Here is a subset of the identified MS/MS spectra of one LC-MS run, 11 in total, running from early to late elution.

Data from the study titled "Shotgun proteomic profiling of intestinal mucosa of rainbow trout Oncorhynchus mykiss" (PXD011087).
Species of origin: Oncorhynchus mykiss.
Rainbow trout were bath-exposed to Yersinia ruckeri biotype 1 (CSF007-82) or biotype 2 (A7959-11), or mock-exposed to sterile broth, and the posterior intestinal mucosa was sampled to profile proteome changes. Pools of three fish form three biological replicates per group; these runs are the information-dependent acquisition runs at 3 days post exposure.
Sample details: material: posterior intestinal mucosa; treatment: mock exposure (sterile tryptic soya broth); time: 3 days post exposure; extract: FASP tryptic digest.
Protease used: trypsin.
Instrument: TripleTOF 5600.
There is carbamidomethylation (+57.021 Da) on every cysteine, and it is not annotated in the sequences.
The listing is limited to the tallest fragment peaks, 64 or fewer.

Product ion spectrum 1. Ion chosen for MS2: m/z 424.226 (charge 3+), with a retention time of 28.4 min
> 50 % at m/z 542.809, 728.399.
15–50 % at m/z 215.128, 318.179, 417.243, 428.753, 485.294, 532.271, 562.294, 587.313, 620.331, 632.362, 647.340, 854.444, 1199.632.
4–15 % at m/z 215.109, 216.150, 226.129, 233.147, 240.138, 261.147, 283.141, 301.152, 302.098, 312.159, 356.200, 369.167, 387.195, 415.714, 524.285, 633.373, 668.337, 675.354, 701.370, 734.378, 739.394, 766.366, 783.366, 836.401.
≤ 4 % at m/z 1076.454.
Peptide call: ADDLKPVDVGNK
Probability correct: 99%
Other contenders: none
Calculated mass: 1269.6565 Da
Intensity explained: 56%
Fragment annotation: 301.152 is y3-NH3, 302.098 is b3, 312.159 is b6-NH3²⁺, 318.179 is y3, 417.243 is y4, 428.753 is y8²⁺, 485.294 is y9²⁺, 532.271 is y5, 542.809 is y10²⁺, 728.399 is y7, 739.394 is b7, 836.401 is b8-H2O, 1199.632 is y11

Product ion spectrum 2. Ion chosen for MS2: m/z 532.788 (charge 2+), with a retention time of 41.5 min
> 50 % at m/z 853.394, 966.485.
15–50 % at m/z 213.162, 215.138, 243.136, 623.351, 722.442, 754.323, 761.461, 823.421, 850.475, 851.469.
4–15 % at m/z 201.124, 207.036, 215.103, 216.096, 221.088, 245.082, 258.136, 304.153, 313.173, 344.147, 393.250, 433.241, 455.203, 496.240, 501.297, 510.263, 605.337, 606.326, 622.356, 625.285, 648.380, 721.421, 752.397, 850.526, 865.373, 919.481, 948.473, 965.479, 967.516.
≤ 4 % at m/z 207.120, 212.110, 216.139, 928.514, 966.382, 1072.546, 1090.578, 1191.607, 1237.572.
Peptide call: VDEVQTFVK
Probability correct: 90%
Other contenders: none
Calculated mass: 1063.5550 Da
Intensity explained: 13%
Fragment annotation: 215.103 is b2, 344.147 is b3, 393.250 is y3, 605.337 is y5-NH3, 622.356 is y5, 721.421 is y6, 850.475 is y7, 948.473 is y8-NH3, 965.479 is y8

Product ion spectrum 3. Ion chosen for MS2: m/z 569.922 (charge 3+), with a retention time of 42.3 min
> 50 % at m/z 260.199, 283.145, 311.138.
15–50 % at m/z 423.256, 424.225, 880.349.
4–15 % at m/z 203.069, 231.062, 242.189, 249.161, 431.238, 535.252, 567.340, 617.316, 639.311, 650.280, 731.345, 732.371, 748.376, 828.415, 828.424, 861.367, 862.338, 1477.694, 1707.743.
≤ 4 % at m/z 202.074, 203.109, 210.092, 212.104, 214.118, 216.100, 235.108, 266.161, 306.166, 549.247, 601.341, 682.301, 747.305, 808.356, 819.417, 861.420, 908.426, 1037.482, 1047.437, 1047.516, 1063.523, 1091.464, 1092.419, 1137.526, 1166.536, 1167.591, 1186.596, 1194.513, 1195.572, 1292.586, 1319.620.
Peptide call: DDGTYRGDPNWFHK
Probability correct: 90%
Other contenders: none
Calculated mass: 1706.7437 Da
Intensity explained: 18%
Fragment annotation: 203.069 is a2, 231.062 is b2, 266.161 is y2-H2O, 431.238 is y3, 617.316 is y4, 747.305 is b7-H2O, 828.415 is y6, 862.338 is b8-H2O, 880.349 is b8, 1319.620 is y10, 1477.694 is y12, 1707.743 is p

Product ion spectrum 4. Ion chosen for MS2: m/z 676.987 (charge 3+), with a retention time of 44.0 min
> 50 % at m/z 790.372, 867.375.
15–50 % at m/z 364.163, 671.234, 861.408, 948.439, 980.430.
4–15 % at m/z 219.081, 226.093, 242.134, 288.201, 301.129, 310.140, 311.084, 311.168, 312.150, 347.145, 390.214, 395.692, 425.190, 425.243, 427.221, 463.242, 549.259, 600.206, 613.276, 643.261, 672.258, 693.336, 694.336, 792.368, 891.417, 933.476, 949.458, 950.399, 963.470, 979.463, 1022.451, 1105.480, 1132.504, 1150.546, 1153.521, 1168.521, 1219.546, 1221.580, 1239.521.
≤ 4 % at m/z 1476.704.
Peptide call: DMDTHAPVITSAPTEVCGK
Probability correct: 99%
Other contenders: none
Calculated mass: 2027.9292 Da
Intensity explained: 55%
Fragment annotation: 219.081 is a2, 364.163 is y3, 395.692 is y7²⁺, 600.206 is b5, 671.234 is b6, 790.372 is y7, 861.408 is y8, 867.375 is b8, 948.439 is y9, 1168.521 is b11

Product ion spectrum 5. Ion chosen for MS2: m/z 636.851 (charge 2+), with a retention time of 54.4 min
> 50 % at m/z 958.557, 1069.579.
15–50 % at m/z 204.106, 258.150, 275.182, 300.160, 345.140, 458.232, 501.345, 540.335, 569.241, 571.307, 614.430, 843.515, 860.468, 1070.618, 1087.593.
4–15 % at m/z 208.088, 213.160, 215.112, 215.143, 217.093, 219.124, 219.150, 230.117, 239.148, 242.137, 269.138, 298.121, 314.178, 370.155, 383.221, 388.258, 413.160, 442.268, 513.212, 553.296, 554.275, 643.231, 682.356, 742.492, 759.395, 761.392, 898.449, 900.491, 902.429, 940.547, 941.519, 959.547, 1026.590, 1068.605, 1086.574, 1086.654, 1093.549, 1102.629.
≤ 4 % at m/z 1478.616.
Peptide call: WQDTQLLLQK
Probability correct: 99%
Other contenders: none
Calculated mass: 1271.6874 Da
Intensity explained: 37%
Fragment annotation: 258.150 is y2-NH3, 298.121 is b2-NH3, 388.258 is y3, 458.232 is int(DTQL), 501.345 is y4, 513.212 is b4-H2O, 614.430 is y5, 742.492 is y6, 940.547 is y8-H2O, 941.519 is y8-NH3, 958.557 is y8, 1068.605 is y9-H2O, 1069.579 is y9-NH3

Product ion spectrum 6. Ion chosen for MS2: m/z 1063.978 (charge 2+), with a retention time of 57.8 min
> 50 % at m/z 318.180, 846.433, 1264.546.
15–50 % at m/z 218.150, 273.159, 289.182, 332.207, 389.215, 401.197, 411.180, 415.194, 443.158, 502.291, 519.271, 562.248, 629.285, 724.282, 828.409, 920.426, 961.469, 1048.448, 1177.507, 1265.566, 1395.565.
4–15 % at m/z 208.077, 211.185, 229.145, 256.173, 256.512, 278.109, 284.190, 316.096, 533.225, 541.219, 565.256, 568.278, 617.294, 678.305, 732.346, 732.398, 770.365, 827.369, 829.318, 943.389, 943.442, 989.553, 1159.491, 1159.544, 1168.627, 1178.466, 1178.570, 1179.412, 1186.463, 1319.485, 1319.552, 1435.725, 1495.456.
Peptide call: AVFALDDMSESDPTETEAAK
Probability correct: 90%
Other contenders: none
Calculated mass: 2125.9361 Da
Intensity explained: 49%
Fragment annotation: 218.150 is y2, 289.182 is y3, 318.180 is b3, 389.215 is b4, 401.197 is y4-NH3, 502.291 is b5, 519.271 is y5, 732.346 is b7, 828.409 is y8-H2O, 846.433 is y8, 943.442 is y9-H2O, 1159.491 is y11-H2O, 1177.507 is y11, 1264.546 is y12, 1395.565 is y13

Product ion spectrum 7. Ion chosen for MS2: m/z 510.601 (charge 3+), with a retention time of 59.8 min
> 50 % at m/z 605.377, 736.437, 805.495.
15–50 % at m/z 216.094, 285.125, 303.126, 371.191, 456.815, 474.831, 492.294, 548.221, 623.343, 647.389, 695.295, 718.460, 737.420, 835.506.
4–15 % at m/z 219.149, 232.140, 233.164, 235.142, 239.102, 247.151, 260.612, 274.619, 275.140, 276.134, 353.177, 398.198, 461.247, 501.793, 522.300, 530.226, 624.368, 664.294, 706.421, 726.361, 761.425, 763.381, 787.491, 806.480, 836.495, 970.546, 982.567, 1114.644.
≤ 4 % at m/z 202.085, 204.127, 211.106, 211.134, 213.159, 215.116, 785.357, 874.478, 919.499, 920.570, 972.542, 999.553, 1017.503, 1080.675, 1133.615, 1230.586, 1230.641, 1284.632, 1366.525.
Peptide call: HTDGHFVITSFLR
Probability correct: 90%
Other contenders: none
Calculated mass: 1528.7787 Da
Intensity explained: 23%
Fragment annotation: 274.619 is b5²⁺, 522.300 is y4, 548.221 is b5, 623.343 is y5, 695.295 is b6, 736.437 is y6, 835.506 is y7, 982.567 is y8

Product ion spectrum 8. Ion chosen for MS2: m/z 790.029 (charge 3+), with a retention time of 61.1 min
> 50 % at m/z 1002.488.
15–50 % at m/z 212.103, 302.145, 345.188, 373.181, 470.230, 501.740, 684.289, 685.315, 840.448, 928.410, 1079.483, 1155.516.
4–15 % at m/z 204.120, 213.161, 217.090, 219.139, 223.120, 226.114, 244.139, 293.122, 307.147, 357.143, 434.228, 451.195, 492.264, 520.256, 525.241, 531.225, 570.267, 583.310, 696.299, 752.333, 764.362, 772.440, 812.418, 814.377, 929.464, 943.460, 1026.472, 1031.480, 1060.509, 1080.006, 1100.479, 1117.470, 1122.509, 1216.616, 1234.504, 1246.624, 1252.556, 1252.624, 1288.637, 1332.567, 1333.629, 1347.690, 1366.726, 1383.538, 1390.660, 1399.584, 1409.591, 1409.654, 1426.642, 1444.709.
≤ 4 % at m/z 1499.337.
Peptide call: NPPGFAFVEYEDPRDAEDATK
Probability correct: 90%
Other contenders: none
Calculated mass: 2367.0655 Da
Intensity explained: 36%
Fragment annotation: 212.103 is b2, 302.145 is int(PGF), 373.181 is int(PGFA), 434.228 is y4, 501.740 is y9²⁺, 684.289 is int(PRDAED), 696.299 is y12-H2O²⁺, 812.418 is b8-H2O, 928.410 is y16²⁺, 1002.488 is y9, 1100.479 is y10-NH3, 1122.509 is b10, 1234.504 is b11-NH3, 1409.591 is y12

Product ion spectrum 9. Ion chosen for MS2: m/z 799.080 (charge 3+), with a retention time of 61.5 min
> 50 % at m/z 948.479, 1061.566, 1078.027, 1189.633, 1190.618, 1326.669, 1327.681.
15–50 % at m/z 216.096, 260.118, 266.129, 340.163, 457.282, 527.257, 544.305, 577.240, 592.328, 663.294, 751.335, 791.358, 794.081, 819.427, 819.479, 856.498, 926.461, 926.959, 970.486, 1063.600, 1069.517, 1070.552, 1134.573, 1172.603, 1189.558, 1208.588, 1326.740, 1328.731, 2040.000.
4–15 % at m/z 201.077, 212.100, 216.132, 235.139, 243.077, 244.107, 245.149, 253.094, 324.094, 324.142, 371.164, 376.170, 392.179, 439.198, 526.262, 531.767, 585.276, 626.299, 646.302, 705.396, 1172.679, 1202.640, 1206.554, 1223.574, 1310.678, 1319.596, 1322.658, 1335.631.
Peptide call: KINTSPQNWHQLENIGNFVR
Probability correct: 90%
Other contenders: none
Calculated mass: 2394.2193 Da
Intensity explained: 49%
Fragment annotation: 457.282 is b4, 526.262 is b9-H2O²⁺, 544.305 is b5, 592.328 is y5, 663.294 is int(PQNWH), 705.396 is y6, 791.358 is int(PQNWHQ), 819.427 is y7, 926.461 is y15²⁺, 926.959 is y15²⁺ isotope, 948.479 is y8, 1061.566 is y9, 1069.517 is b9, 1172.603 is y10-NH3, 1189.558 is b10-NH3, 1189.633 is y10, 1326.669 is y11, 1327.681 is y11 isotope, 2040.000 is y17

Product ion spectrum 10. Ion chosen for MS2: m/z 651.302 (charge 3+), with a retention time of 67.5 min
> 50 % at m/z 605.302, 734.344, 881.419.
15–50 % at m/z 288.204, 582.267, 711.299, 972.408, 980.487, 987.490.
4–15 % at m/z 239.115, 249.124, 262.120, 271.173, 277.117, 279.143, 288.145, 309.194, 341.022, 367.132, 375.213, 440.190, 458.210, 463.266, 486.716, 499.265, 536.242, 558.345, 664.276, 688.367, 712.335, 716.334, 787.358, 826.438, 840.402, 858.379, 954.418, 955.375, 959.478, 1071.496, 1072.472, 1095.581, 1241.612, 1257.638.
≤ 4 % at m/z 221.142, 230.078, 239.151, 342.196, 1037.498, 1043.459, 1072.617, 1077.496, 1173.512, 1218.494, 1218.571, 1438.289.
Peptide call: THNSAAEFNVFEGMELR
Probability correct: 99%
Other contenders: none
Calculated mass: 1950.8894 Da
Intensity explained: 73%
Fragment annotation: 239.115 is b2, 249.124 is int(EF-CO), 262.120 is int(FN), 271.173 is y2-NH3, 277.117 is int(EF), 288.204 is y2, 440.190 is b4, 486.716 is b9²⁺, 536.242 is b10²⁺, 582.267 is b6, 605.302 is y5, 711.299 is b7, 712.335 is y12-H2O²⁺, 716.334 is y6-H2O, 734.344 is y6, 858.379 is b8, 881.419 is y7, 954.418 is b9-H2O, 955.375 is b9-NH3, 972.408 is b9, 980.487 is y8, 1071.496 is b10, 1077.496 is y9-NH3, 1218.571 is b11, 1241.612 is y10

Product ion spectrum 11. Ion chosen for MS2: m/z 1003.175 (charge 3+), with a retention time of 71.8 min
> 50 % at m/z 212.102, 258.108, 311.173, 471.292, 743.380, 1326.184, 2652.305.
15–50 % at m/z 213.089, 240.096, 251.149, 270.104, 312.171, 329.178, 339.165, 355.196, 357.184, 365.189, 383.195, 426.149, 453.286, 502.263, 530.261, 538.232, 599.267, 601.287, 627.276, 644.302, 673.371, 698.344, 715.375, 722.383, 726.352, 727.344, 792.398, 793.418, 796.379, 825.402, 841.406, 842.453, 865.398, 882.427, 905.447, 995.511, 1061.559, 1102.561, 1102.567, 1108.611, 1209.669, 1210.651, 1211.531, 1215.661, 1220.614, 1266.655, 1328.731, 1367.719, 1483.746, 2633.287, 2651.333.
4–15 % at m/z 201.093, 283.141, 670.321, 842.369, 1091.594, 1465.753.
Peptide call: EAGVPDGLFNVVQGGAETGTLLCNHPGVAK
Probability correct: 90%
Other contenders: none
Calculated mass: 3006.4869 Da
Intensity explained: 37%
Fragment annotation: 240.096 is b3-H2O, 258.108 is b3, 339.165 is b4-H2O, 357.184 is b4, 383.195 is int(PDGL), 471.292 is y5, 530.261 is int(PDGLF), 644.302 is int(PDGLFN), 722.383 is y7, 841.406 is y17²⁺, 865.398 is y8-NH3, 882.427 is y8, 905.447 is y18²⁺, 995.511 is y9, 1061.559 is y21²⁺, 1108.611 is y10, 1266.655 is y12, 1326.184 is y26²⁺, 1367.719 is y13, 2633.287 is y26-H2O, 2651.333 is y26